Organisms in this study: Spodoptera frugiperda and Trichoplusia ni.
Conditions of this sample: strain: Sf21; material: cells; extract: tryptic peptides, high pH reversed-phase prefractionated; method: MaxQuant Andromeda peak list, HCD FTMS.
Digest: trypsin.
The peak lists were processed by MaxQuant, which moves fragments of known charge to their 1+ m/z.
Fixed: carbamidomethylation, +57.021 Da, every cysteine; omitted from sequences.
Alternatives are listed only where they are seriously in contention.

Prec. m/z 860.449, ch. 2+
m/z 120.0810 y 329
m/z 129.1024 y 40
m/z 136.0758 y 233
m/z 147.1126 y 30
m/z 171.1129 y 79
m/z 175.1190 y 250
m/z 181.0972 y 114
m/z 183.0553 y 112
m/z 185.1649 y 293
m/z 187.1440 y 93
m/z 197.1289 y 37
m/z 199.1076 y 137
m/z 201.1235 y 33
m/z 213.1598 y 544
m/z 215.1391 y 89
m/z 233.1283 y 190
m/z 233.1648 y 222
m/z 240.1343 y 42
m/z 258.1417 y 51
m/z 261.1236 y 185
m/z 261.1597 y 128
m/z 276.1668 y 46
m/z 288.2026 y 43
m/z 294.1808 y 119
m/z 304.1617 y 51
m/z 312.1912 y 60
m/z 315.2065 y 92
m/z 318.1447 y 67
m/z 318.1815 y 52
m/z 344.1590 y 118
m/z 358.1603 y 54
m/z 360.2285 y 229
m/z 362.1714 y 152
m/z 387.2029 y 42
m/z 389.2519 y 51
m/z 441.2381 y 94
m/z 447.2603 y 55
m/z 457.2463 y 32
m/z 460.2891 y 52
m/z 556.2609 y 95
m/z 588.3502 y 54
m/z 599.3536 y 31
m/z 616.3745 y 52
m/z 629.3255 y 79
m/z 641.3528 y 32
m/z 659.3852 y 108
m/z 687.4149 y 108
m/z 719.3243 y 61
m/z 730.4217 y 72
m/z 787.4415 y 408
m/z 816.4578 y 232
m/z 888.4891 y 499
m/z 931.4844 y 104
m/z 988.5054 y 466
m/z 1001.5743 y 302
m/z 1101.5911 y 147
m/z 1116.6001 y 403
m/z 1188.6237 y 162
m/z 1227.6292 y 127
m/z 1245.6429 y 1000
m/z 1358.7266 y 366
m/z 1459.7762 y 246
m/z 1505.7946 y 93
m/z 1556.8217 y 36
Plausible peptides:
- YPTLEDLTGAAQALTR | 0.99
Chemical formula: C75H122N20O26 | Cleavages seen: 15 of 15 | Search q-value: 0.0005
Peak assignments:
1245.6429	y12
888.4891	y9
787.4415	y8
1116.6001	y11
1358.7266	y13
1001.5743	y10
175.1190	y1
1459.7762	y14
136.0758	imm(Y)
233.1283	a2
261.1236	b2
362.1714	b3
199.1076	int. PT
1227.6292	y12-H2O
294.1808	int. PTL-H2O
344.1590	b3-H2O
181.0972	int. PT-H2O
659.3852	y6
556.2609	int. PTLED
441.2381	int. PTLE
187.1440	int. TL-CO
215.1391	int. TL
171.1129	int. PT-CO
730.4217	y7
719.3243	b6
312.1912	int. PTL
588.3502	y5
358.1603	int. LED
460.2891	y4
389.2519	y3
276.1668	y2
197.1289	int. TL-H2O
1556.8217	y15
457.2463	b4-H2O